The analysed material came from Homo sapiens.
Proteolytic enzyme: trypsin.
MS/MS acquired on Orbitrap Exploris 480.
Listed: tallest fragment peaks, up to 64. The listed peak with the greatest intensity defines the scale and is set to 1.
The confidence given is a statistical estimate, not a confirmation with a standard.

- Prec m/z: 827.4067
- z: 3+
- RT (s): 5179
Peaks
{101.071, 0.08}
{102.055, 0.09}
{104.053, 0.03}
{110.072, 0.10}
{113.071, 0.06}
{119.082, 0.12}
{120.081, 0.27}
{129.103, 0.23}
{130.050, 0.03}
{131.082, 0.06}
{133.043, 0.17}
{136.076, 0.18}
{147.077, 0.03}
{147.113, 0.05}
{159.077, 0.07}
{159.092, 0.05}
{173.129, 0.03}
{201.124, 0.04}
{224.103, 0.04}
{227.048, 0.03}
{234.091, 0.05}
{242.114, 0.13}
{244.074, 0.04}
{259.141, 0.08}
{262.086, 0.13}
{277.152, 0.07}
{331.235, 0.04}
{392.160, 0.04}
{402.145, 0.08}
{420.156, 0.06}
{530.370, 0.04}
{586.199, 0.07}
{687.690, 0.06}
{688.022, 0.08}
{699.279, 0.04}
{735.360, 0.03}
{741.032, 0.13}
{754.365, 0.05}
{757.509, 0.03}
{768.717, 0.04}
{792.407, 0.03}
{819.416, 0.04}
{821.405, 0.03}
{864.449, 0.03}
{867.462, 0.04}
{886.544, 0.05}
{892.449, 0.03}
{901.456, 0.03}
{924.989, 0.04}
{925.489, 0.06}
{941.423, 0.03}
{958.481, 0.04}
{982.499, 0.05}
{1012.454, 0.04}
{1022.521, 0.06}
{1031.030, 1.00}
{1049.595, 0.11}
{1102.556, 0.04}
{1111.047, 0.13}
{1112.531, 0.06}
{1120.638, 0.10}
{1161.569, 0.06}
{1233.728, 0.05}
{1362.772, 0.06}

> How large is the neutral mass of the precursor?
The neutral mass is 2479.198 Da, from (m/z − 1.00728) × 3.

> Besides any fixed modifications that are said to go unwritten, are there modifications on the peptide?
Yes. Present: carbamidomethylation on C4.

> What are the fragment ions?
147.113 -> y1 +K, 331.235 -> y3 +AL, 530.370 -> y5 +AK, 886.544 -> y8 +EQV, 1049.595 -> y9 +Y, 1120.638 -> y10 +A, 1233.728 -> y11 +L, 1362.772 -> y12 +E, 867.462 -> y15++ +EEI, 924.989 -> y16++ +D, 982.499 -> y17++ +D, 1031.030 -> y18++ +P, 1111.047 -> y19++ +C[Carbamidomethyl], 741.032 -> y19+++, 1161.569 -> y20++ +T, 159.077 -> b2 +AS, 420.156 -> b4 +TC[Carbamidomethyl], 129.103 -> y1-H2O, 1022.521 -> y18-NH3++, 242.114 -> b3-H2O, 402.145 -> b4-H2O, 131.082 -> a2, 392.160 -> a4, 821.405 -> parent-H2O+++, 234.091 -> TC[Carbamidomethyl]-CO internal, 262.086 -> TC[Carbamidomethyl] internal, 586.199 -> PDDEE internal, 101.071 -> Imm-Q, 102.055 -> Imm-E, 133.043 -> Imm-C(cam), 136.076 -> Imm-Y, 925.489 -> y16++ 13C

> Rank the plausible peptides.
ASTC[Carbamidomethyl]PDDEEIELAYEQVAKALK
Probability: 99%